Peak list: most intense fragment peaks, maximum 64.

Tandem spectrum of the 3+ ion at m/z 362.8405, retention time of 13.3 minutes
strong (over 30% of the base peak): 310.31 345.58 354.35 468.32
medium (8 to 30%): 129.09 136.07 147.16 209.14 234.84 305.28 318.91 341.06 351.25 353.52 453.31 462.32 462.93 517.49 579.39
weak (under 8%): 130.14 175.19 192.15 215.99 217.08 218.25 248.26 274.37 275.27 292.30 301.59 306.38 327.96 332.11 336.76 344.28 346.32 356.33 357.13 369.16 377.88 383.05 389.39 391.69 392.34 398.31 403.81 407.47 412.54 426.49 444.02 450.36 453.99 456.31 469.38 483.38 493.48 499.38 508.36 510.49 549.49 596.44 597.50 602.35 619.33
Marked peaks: [(129.09, "y1-H2O"), (136.07, "Imm-Y"), (147.16, "y1"), (218.25, "y2"), (234.84, "y4++"), (305.28, "y3"), (310.31, "b5++"), (341.06, "y6++"), (453.31, "y8-H2O++"), (468.32, "y4"), (469.38, "y4 iso1"), (619.33, "b5")]
Interpretation: YKDPDYSAK (almost certain)
Modified residues: none; Chemical formula: C49H71N11O17; Calculated mass: 1085.5029 Da; Precursor error: -3.0 ppm; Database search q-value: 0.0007; Order not shown by the fragments: Y1-D3, P4-D5

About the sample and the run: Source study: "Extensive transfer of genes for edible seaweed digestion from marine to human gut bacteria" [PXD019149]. Taxon: Bacteroides thetaiotaomicron. Protease used: trypsin. Tandem mass spectra were obtained on LTQ Orbitrap Classic by means of CID fragmentation. Fragment m/z values are accurate only to about 0.5.